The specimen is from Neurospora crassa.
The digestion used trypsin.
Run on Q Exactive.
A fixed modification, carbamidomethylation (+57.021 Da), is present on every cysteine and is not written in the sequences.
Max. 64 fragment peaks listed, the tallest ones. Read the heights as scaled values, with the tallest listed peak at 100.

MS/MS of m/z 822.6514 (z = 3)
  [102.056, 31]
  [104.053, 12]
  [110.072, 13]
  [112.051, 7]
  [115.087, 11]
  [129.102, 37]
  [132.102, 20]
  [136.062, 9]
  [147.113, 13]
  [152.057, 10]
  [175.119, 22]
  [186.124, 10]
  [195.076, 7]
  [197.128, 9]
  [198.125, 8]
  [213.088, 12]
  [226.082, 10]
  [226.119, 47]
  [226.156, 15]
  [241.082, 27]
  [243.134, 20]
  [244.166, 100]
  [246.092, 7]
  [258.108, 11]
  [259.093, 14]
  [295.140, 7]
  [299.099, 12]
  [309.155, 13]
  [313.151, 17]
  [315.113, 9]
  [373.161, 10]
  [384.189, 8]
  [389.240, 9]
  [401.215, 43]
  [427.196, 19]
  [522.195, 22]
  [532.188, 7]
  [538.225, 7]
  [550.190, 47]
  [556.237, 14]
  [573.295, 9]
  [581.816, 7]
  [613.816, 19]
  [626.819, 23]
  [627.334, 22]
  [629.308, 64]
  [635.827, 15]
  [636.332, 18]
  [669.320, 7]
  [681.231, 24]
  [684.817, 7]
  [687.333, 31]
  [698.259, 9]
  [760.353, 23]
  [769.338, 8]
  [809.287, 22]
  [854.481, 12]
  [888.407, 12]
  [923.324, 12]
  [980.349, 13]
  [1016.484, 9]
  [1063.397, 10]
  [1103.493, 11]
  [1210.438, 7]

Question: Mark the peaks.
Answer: y1 +L = 132.102, y3 +KE = 389.240, b2 +(pyro)-QE = 241.082, b5 +DGH = 550.190, b6 +M = 681.231, b7 +Q = 809.287, b8 +N = 923.324, b9 +G = 980.349, b11 +TE = 1210.438, y2-H2O = 243.134, y6-H3PO4 = 687.333, b10-H2O = 1063.397, a2 = 213.088, a5 = 522.195, imm(E) = 102.056, imm(M) = 104.053, imm(H) = 110.072

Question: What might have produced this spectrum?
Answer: (pyro)-QEDGHMQNGTEEENVNS(ph)DKEL (confidence 99%)